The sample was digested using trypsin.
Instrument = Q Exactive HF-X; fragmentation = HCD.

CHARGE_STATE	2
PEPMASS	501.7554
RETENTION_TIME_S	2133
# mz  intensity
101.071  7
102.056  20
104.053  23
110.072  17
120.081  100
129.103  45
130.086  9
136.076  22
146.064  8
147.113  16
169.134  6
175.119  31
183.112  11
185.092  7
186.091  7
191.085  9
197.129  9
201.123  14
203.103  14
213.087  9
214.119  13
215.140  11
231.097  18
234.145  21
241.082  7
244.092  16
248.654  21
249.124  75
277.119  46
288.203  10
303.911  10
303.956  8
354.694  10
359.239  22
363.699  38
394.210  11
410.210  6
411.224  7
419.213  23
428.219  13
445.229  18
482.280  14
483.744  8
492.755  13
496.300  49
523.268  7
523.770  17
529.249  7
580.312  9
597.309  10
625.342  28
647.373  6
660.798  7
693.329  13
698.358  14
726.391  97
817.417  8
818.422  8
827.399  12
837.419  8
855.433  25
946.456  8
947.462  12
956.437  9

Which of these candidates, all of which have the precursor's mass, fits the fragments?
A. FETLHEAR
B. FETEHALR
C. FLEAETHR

Option B: FETEHALR.

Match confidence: secure, 99%
Assignments:
175.119: y1
288.203: y2
359.239: y3
496.300: y4
248.654: y4++
625.342: y5
726.391: y6
363.699: y6++
855.433: y7
428.219: y7++
277.119: b2
354.694: y6-H2O++
837.419: y7-H2O
419.213: y7-H2O++
249.124: a2
203.103: int. ET-CO
213.087: int. ET-H2O
231.097: int. ET
102.056: immonium E
110.072: immonium H
120.081: immonium F
Likely co-fragmented peptide: MSTETEETDGHLR [z=3] - y4 482.280, y5 597.309, y6 698.358, y7 827.399